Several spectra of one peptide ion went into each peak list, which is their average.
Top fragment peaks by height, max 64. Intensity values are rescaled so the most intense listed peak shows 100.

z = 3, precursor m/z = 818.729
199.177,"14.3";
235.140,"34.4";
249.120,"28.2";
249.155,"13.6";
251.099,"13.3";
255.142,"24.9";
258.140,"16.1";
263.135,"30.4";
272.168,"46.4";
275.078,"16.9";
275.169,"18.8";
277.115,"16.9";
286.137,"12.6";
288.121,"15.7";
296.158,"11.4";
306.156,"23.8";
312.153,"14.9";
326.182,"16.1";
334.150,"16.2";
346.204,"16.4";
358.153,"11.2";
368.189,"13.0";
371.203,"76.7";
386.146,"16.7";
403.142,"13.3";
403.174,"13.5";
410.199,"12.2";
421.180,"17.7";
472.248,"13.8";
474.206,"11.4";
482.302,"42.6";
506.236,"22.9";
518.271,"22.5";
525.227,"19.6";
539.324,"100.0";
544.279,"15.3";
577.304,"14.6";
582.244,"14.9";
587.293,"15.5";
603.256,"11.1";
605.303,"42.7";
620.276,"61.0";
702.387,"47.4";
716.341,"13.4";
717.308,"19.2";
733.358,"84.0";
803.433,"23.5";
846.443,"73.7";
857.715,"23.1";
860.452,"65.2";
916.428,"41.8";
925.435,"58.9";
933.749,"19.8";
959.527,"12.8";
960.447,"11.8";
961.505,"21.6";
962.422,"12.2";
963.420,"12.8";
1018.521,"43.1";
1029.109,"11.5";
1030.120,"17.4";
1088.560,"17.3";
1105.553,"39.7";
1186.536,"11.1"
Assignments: y2 +PR 272.168, y4 +PL 482.302, y5 +G 539.324, y6 +Y 702.387, y7 +T 803.433, y8 +G 860.452, y9 +T 961.505, y10 +G 1018.521, y11 +S 1105.553, y18++ 925.435, b3 +ALW 371.203, b4 +F 518.271, b5 +S 605.303, b11 1186.536, y2-NH3 255.142, y9-H2O++ 472.248, y11-H2O++ 544.279, y18-H2O++ 916.428, b5-H2O 587.293, a5 577.304, internal YS 251.099, internal PPT 296.158, internal WF-CO 306.156, internal WF 334.150, internal WFS-H2O 403.174, internal PPTN 410.199, internal WFS 421.180, internal PPTND 525.227, internal PPTNDG 582.244
Candidates: {"ALWFSPPTNDGYSGTGTYGPLPR": 0.99}
PTMs: none
Share of listed intensity explained: 55%
Bond coverage: 13 of 22
Order not shown by the fragments: A1-W3, P6-G11, P20-L21, P22-R23

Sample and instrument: Sample species: Zea mays. Method used for fragmentation: CID.